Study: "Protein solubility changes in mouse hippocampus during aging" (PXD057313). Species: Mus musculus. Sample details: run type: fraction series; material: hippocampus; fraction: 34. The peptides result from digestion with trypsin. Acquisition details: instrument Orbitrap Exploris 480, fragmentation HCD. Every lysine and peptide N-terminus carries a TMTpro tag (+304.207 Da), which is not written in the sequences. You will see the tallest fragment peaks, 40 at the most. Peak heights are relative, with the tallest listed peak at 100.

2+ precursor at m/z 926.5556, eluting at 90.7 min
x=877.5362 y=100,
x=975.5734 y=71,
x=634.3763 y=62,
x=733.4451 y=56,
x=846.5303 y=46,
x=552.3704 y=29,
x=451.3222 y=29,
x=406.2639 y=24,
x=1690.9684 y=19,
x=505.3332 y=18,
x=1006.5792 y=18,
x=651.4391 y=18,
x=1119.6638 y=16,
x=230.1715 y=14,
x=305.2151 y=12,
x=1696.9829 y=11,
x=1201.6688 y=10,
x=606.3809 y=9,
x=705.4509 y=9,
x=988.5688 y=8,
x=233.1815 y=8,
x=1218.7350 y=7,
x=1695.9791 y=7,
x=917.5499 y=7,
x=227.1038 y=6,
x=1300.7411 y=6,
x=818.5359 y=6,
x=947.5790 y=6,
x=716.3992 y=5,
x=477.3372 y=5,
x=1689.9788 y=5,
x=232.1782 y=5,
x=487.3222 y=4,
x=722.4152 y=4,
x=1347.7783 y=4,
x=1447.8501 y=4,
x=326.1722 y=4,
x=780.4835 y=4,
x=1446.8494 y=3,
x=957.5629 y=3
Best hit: TVEVLEPEVTK
P(correct): 0.99
Competing matches: none
Calculated monoisotopic mass: 1851.0850 Da; Precursor error: +6.3 ppm; Bonds covered: 10 of 10; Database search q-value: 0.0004; Observed mass: 1851.097 Da; Order not shown by the fragments: none
Labelled peaks:
451.3222,y1
552.3704,y2
651.4391,y3
780.4835,y4
877.5362,y5
1006.5792,y6
1119.6638,y7
1218.7350,y8
1347.7783,y9
1446.8494,y10
406.2639,b1
505.3332,b2
634.3763,b3
733.4451,b4
846.5303,b5
975.5734,b6
1201.6688,b8
1300.7411,b9
988.5688,y6-H2O
487.3222,b2-H2O
957.5629,b6-H2O
477.3372,a2
606.3809,a3
705.4509,a4
818.5359,a5
947.5790,a6
917.5499,parent-H2O++
227.1038,int. EP
326.1722,int. PEV
305.2151,whole tag
1447.8501,y10 isotope